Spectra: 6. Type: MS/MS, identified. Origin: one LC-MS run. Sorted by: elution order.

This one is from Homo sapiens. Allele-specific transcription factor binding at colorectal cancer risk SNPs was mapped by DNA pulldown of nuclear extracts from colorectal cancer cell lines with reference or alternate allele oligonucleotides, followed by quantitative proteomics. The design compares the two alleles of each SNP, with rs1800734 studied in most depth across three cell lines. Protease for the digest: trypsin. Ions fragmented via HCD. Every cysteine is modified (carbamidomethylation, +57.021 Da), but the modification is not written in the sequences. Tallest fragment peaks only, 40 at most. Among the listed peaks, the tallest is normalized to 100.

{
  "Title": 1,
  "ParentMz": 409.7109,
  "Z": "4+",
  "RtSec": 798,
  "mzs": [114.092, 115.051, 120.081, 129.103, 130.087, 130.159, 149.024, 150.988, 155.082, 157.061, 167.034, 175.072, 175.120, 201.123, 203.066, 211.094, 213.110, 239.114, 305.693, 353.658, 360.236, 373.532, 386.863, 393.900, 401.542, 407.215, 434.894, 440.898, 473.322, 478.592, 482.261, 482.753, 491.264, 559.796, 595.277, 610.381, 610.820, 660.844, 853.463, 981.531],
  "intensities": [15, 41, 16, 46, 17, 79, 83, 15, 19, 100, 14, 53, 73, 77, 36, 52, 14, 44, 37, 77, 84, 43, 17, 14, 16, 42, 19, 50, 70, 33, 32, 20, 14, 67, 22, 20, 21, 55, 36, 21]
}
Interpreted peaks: 175.120 y1; 360.236 y3; 473.322 y4; 610.381 y5; 305.693 y5(2+); 853.463 y7; 981.531 y8; 491.264 y8(2+); 559.796 y9(2+); 373.532 y9(3+); 407.215 y10(3+); 660.844 y11(2+); 440.898 y11(3+); 478.592 y12(3+); 203.066 b2; 482.261 y8-H2O(2+); 482.753 y8-NH3(2+); 175.072 a2; 239.114 int TH
Interpretation: SDLTTHQQDHLGKR
Estimated probability: 99%
Modified residues: none
Theoretical neutral mass: 1634.8125 Da
Cleavages seen: 10 of 13
Organism: Homo sapiens
Order not shown by the fragments: S1-D2, Q8-D9, G12-K13

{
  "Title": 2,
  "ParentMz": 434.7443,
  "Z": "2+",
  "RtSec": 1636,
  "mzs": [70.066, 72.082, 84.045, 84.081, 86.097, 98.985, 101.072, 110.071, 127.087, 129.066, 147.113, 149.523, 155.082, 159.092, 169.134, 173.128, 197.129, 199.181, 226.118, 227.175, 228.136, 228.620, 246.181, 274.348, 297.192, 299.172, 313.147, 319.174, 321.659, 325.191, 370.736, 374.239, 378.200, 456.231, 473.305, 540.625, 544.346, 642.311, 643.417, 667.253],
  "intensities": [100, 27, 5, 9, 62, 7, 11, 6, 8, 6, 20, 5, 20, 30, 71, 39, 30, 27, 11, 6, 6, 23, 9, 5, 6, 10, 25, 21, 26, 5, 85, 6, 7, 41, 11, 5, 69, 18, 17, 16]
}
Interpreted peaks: 147.113 y1; 246.181 y2; 374.239 y3; 473.305 y4; 544.346 y5; 643.417 y6; 84.045 a1; 72.082 imm(V); 84.081 imm(K-NH3); 101.072 imm(Q)
Interpretation: [Gln->pyro-Glu]-QNVAVQVK
Estimated probability: 85%
Lower-ranked matches: something else, probability 15%
Modified residues: cyclisation to pyroglutamate on the N-terminus
Theoretical neutral mass: 867.4814 Da
Cleavages seen: 6 of 7
Organism: Homo sapiens
Order not shown by the fragments: Q1-N2

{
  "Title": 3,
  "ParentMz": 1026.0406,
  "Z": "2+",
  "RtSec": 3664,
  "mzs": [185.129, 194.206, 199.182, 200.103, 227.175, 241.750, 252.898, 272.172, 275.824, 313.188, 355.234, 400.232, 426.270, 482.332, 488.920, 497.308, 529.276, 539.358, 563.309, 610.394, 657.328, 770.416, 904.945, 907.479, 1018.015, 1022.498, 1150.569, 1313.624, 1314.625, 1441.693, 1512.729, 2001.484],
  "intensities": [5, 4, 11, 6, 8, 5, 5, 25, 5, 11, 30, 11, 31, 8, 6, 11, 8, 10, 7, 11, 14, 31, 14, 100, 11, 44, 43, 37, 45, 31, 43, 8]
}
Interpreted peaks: 272.172 y2; 400.232 y3; 529.276 y4; 657.328 y5; 770.416 y6; 907.479 y7; 1022.498 y8; 1150.569 y9; 1313.624 y10; 1441.693 y11; 1512.729 y12; 227.175 b2; 355.234 b3; 426.270 b4; 539.358 b5; 610.394 b6; 199.182 a2; 185.129 int AL; 200.103 int QA; 313.188 int LQA; 1314.625 y10 iso1
Interpretation: LLQALAQYQN[Deamidated]HLQEQPR
Estimated probability: 98%
Modified residues: deamidation on N10
Theoretical neutral mass: 2050.0596 Da
Cleavages seen: 14 of 16
Organism: Homo sapiens
Order not shown by the fragments: P16-R17

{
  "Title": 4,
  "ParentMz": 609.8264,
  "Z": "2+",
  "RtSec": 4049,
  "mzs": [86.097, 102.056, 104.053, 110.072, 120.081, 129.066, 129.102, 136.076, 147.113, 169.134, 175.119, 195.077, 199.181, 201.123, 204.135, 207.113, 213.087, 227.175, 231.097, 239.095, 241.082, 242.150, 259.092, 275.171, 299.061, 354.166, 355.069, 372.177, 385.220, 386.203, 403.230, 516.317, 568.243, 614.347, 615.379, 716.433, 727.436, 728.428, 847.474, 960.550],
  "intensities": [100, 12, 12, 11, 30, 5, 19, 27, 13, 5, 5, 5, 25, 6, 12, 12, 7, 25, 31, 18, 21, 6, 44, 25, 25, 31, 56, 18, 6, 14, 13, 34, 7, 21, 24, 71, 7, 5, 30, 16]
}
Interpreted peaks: 147.113 y1; 204.135 y2; 275.171 y3; 403.230 y4; 516.317 y5; 615.379 y6; 716.433 y7; 847.474 y8; 960.550 y9; 259.092 b2; 372.177 b3; 129.102 y1-H2O; 385.220 y4-H2O; 386.203 y4-NH3; 241.082 b2-H2O; 354.166 b3-H2O; 102.056 a1; 231.097 a2; 129.066 int AG; 201.123 int TV; 242.150 int LQ; 86.097 imm(L/I); 104.053 imm(M)
Interpretation: EQ[Deamidated]LMTVLQAGK
Estimated probability: 99%
Modified residues: deamidation on Q2
Theoretical neutral mass: 1217.6326 Da
Cleavages seen: 9 of 10
Organism: Homo sapiens
Order not shown by the fragments: E1-Q2

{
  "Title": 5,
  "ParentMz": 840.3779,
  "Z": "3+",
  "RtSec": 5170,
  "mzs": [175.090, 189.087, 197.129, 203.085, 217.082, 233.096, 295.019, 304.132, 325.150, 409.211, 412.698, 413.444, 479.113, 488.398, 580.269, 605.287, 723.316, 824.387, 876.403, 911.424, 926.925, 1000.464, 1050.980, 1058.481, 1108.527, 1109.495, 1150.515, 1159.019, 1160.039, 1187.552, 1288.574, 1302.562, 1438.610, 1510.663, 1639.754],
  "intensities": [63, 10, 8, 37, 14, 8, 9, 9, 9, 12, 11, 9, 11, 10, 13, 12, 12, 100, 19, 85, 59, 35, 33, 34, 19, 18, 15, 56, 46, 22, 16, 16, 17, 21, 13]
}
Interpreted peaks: 580.269 y6; 824.387 y8; 412.698 y8(2+); 911.424 y9; 1058.481 y10; 1302.562 y12; 1510.663 y14; 876.403 y16(2+); 926.925 y17(2+); 1000.464 y18(2+); 1050.980 y19(2+); 1159.019 y21(2+); 203.085 b2; 304.132 b3; 1150.515 y21-NH3(2+); 175.090 a2; 189.087 int TD-CO; 217.082 int TD; 233.096 int MT
Interpretation: AMTDTFTLQAHDQ[Deamidated]FSPFSSSSGR
Estimated probability: 95%
Modified residues: deamidation on Q13
Theoretical neutral mass: 2518.1071 Da
Cleavages seen: 12 of 22
Organism: Homo sapiens
Order not shown by the fragments: A1-M2, L8-Q9, A10-H11, D12-Q13, P16-F17, S18-R23

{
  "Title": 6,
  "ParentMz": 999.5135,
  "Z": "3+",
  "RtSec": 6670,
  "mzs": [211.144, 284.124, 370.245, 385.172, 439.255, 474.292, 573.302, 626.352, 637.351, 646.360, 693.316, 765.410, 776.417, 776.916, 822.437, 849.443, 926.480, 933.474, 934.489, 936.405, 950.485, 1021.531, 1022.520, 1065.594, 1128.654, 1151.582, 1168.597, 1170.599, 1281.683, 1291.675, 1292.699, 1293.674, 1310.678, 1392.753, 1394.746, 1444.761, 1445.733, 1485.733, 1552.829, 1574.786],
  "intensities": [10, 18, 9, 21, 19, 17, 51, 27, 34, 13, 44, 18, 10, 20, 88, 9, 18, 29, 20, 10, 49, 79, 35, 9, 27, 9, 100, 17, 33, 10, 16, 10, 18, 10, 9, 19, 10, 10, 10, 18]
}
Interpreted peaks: 474.292 y4; 637.351 y5; 765.410 y6; 822.437 y7; 950.485 y8; 1021.531 y9; 1168.597 y10; 1281.683 y11; 1444.761 y12; 626.352 b6; 776.417 b15(2+); 933.474 y8-NH3; 1151.582 y10-NH3; 1291.675 b13-H2O; 849.443 b16-NH3(2+); 211.144 int IP; 284.124 int PDA; 385.172 int PDAT; 439.255 int PLLD; 776.916 b15(2+) iso1
Interpretation: KIPDATPLLDASSLEYLFAQGQYDLVK with an M+1 precursor
Estimated probability: 90%
Modified residues: none
Theoretical neutral mass: 2994.5590 Da
Cleavages seen: 10 of 26
Organism: Homo sapiens
Order not shown by the fragments: K1-T6, P7-E15, D24-K27